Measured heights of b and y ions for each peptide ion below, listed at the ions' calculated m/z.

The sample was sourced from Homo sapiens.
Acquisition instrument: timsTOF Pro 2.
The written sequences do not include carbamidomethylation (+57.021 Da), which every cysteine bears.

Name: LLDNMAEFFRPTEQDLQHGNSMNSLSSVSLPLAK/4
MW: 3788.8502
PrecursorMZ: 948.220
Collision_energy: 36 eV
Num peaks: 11
342.202 47 b3+
428.287 47 y4+
451.271 45 y9++
456.245 51 b4+
541.371 52 y5+
628.403 100 y6+
667.832 23 b11++
727.471 56 y7+
901.535 35 y9+
1014.619 36 y10+
1049.533 72 y20++

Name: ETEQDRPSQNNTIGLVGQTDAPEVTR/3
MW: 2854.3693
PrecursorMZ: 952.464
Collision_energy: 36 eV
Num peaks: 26
586.799 52 y11++
601.330 40 y5+
643.341 83 y12++
672.367 31 y6+
700.805 67 b12++
757.348 34 b13++
759.327 29 b6+
778.918 4 y15++
785.858 61 b14++
787.394 42 y7+
842.400 39 b15++
888.442 47 y8+
891.935 35 b16++
892.961 34 y17++
943.412 19 b8+
956.990 51 y18++
984.474 10 b18++
1016.501 64 y9+
1034.998 48 b19++
1071.470 32 b9+
1073.522 40 y10+
1092.512 100 b20++
1128.030 89 b21++
1172.591 44 y11+
1342.696 33 y13+
1556.828 37 y15+

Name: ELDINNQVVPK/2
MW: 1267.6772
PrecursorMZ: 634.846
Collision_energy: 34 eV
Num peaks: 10
244.166 70 y2+
343.234 72 y3+
358.161 51 b3+
442.302 62 y4+
684.404 49 y6+
699.331 65 b6+
798.447 58 y7+
827.389 74 b7+
1025.526 17 b9+
1026.558 100 y9+

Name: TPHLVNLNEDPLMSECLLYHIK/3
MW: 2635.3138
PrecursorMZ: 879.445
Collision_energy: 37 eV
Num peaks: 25
397.256 100 y3+
445.248 100 b8++
449.251 25 b4+
509.769 52 b9++
560.319 45 y4+
567.283 14 b10++
615.809 38 b11++
647.320 58 y10++
662.362 35 b6+
672.351 35 b12++
673.403 58 y5+
737.872 50 b13++
752.389 69 y12++
775.446 41 b7+
786.487 67 y6+
809.902 73 y13++
931.445 45 y15++
946.518 17 y7+
1018.532 36 b9+
1075.560 36 y8+
1094.542 24 y18++
1133.559 30 b10+
1162.593 52 y9+
1293.633 21 y10+
1343.695 38 b12+

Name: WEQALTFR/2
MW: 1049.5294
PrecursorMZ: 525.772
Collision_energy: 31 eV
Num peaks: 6
423.235 41 y3+
515.225 94 b4+
536.319 76 y4+
607.356 86 y5+
735.415 100 y6+
864.457 94 y7+

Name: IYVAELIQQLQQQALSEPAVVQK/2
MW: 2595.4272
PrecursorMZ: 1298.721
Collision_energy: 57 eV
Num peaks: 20
277.155 46 b2+
374.240 74 y3+
473.308 13 y4+
544.345 60 y5+
576.303 76 b5+
641.398 100 y6+
689.387 92 b6+
770.441 30 y7+
802.471 48 b7+
857.473 19 y8+
930.529 48 b8+
970.557 18 y9+
1041.594 29 y10+
1058.588 51 b9+
1169.652 17 y11+
1171.672 20 b10+
1297.711 47 y12+
1299.731 34 b11+
1425.770 34 y13+
1427.789 20 b12+

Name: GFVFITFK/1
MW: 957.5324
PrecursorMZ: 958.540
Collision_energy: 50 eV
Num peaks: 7
304.166 100 b3+
395.229 46 y3+
451.234 27 b4+
508.313 69 y4+
564.318 25 b5+
655.381 40 y5+
665.366 41 b6+

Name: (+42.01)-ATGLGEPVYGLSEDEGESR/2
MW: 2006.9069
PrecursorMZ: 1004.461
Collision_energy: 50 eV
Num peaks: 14
272.124 74 b3+
385.208 93 b4+
391.194 65 y3+
442.230 100 b5+
448.215 57 y4+
571.272 86 b6+
821.327 92 y7+
908.359 71 y8+
1021.443 7 y9+
1078.465 60 y10+
1241.528 73 y11+
1437.649 34 y13+
1566.692 80 y14+
1623.713 46 y15+

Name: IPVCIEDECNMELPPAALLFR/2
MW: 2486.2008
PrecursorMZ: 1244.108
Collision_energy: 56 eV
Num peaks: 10
435.271 34 y3+
548.355 64 y4+
583.327 54 b5+
787.482 56 y7+
884.535 100 y8+
997.619 58 y9+
1116.470 44 b9+
1126.662 54 y10+
1361.553 26 b11+
1490.596 50 b12+

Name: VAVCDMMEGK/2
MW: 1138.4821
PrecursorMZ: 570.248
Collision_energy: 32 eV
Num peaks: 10
204.134 49 y2+
270.181 50 b3+
333.177 42 y3+
464.217 39 y4+
595.258 37 y5+
676.279 46 b6+
710.285 76 y6+
870.315 100 y7+
969.384 76 y8+
1040.421 50 y9+

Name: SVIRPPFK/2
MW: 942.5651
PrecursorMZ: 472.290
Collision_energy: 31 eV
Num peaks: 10
294.181 72 y2+
391.234 66 y3+
456.293 100 b4+
488.287 25 y4+
553.346 73 b5+
644.388 63 y5+
650.398 86 b6+
757.472 77 y6+
797.467 37 b7+
856.540 76 y7+

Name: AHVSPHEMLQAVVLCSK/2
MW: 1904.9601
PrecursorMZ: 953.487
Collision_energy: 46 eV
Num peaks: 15
394.175 96 y3+
395.204 82 b4+
492.257 94 b5+
507.260 46 y4+
606.328 100 y5+
758.358 42 b7+
776.433 49 y7+
889.398 57 b8+
904.492 42 y8+
1002.483 38 b9+
1017.576 30 y9+
1201.578 27 b11+
1277.659 49 y11+
1300.647 26 b12+
1399.715 37 b13+

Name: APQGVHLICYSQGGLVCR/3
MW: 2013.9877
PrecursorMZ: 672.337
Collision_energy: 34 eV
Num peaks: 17
408.740 54 b8++
434.218 46 y3+
453.246 60 b5+
547.302 36 y4+
590.305 32 b6+
604.324 67 y5+
613.803 57 b11++
661.345 86 y6+
703.389 43 b7+
706.343 48 b13++
789.404 46 y7+
791.396 40 b15++
816.473 12 b8+
876.436 48 y8+
976.503 100 b9+
1039.499 17 y9+
1226.599 27 b11+